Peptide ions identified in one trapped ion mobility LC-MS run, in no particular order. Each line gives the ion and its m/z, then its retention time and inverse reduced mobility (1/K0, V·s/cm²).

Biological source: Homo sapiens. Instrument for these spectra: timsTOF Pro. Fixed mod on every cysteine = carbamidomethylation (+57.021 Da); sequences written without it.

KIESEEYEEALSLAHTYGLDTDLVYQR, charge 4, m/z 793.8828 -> 1/K0 1.042, RT 86.3 min
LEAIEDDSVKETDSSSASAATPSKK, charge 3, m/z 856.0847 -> 1/K0 1.095, RT 33.2 min
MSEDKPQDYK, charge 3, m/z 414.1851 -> 1/K0 0.761, RT 16.9 min
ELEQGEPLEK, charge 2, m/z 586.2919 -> 1/K0 0.902, RT 30.5 min
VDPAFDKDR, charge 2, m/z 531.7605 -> 1/K0 0.872, RT 21.4 min
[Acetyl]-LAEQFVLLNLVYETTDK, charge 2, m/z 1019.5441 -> 1/K0 1.186, RT 110.0 min
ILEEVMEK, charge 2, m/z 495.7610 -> 1/K0 0.835, RT 42.6 min
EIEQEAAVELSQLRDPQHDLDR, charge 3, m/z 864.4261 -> 1/K0 1.045, RT 64.6 min
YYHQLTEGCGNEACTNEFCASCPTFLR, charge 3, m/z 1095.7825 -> 1/K0 1.080, RT 61.4 min
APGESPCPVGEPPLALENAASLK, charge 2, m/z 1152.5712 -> 1/K0 1.279, RT 70.7 min
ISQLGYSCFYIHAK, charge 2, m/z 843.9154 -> 1/K0 1.153, RT 55.0 min
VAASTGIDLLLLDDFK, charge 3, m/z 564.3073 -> 1/K0 0.852, RT 98.6 min
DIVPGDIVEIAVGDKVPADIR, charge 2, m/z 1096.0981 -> 1/K0 1.311, RT 90.7 min
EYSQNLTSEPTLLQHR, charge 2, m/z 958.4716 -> 1/K0 1.187, RT 48.3 min
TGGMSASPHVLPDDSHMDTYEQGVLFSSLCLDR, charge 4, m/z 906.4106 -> 1/K0 1.111, RT 82.3 min
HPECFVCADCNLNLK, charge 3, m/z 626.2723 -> 1/K0 0.887, RT 48.2 min
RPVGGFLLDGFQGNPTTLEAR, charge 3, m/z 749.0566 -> 1/K0 0.931, RT 73.4 min
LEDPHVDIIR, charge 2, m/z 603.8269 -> 1/K0 0.929, RT 44.4 min
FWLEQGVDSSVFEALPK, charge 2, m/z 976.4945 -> 1/K0 1.159, RT 95.3 min
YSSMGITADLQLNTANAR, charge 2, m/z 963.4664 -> 1/K0 1.165, RT 64.8 min
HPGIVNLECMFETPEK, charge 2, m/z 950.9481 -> 1/K0 1.170, RT 70.9 min
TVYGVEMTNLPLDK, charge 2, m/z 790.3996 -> 1/K0 1.075, RT 67.6 min
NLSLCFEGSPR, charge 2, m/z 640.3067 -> 1/K0 0.944, RT 54.0 min
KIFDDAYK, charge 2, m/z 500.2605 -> 1/K0 0.859, RT 29.1 min
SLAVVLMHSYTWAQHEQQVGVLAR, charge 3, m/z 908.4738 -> 1/K0 1.119, RT 77.5 min
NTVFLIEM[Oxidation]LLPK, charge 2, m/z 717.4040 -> 1/K0 1.039, RT 97.3 min
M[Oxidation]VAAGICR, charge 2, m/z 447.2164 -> 1/K0 0.786, RT 21.4 min
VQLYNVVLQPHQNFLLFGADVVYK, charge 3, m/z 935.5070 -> 1/K0 1.033, RT 97.3 min
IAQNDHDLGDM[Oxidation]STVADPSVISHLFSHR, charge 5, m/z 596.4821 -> 1/K0 0.869, RT 67.0 min
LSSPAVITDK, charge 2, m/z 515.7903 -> 1/K0 0.857, RT 36.6 min
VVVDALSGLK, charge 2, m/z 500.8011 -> 1/K0 0.836, RT 54.2 min
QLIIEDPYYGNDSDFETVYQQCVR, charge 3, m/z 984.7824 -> 1/K0 1.098, RT 82.6 min
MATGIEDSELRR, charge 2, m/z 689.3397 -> 1/K0 0.992, RT 33.1 min
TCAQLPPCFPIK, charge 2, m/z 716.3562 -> 1/K0 0.995, RT 60.8 min
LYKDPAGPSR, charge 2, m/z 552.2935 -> 1/K0 0.892, RT 18.9 min
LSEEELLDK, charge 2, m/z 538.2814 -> 1/K0 0.885, RT 33.8 min
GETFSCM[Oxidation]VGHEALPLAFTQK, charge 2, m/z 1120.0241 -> 1/K0 1.292, RT 65.1 min
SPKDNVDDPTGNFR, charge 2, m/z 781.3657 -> 1/K0 0.998, RT 31.9 min
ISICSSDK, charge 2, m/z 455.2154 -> 1/K0 0.788, RT 22.6 min
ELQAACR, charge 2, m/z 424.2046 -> 1/K0 0.768, RT 10.1 min
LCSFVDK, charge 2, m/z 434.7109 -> 1/K0 0.795, RT 30.9 min
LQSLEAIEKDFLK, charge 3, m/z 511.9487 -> 1/K0 0.846, RT 75.7 min
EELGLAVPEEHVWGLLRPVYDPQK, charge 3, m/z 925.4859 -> 1/K0 1.074, RT 87.7 min
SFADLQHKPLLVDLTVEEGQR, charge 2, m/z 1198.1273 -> 1/K0 1.297, RT 69.5 min
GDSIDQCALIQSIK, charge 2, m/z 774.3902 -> 1/K0 1.045, RT 61.7 min
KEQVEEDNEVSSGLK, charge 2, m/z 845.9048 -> 1/K0 1.057, RT 27.3 min
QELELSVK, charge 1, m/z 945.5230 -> 1/K0 1.260, RT 40.1 min
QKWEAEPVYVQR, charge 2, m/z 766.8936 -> 1/K0 1.027, RT 38.5 min
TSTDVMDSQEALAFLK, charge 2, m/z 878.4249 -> 1/K0 1.107, RT 78.2 min
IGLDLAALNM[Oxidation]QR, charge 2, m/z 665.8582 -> 1/K0 0.977, RT 66.1 min
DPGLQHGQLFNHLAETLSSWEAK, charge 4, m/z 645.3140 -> 1/K0 0.876, RT 85.4 min
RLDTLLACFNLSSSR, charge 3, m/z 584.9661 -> 1/K0 0.860, RT 74.7 min
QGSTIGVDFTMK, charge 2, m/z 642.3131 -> 1/K0 0.934, RT 55.7 min
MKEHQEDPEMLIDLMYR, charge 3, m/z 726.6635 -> 1/K0 0.916, RT 71.4 min
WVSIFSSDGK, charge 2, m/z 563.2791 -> 1/K0 0.862, RT 60.6 min
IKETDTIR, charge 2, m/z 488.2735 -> 1/K0 0.850, RT 16.1 min
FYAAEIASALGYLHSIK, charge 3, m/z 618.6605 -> 1/K0 0.955, RT 90.3 min
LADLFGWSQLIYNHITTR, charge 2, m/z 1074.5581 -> 1/K0 1.309, RT 100.3 min
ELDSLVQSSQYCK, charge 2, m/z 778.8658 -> 1/K0 1.031, RT 47.2 min
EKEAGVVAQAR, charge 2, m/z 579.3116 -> 1/K0 0.888, RT 15.2 min
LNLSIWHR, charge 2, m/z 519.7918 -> 1/K0 0.885, RT 51.3 min
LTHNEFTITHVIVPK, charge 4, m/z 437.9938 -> 1/K0 0.807, RT 50.0 min
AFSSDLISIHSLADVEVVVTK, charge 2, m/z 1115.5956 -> 1/K0 1.277, RT 89.6 min
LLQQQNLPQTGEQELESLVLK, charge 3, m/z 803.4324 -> 1/K0 0.948, RT 87.7 min
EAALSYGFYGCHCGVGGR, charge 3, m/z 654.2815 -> 1/K0 0.903, RT 48.2 min
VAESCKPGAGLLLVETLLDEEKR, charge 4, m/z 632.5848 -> 1/K0 0.963, RT 84.6 min
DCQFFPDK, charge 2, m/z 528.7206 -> 1/K0 0.847, RT 44.1 min
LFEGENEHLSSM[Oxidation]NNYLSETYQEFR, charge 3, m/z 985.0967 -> 1/K0 1.022, RT 69.8 min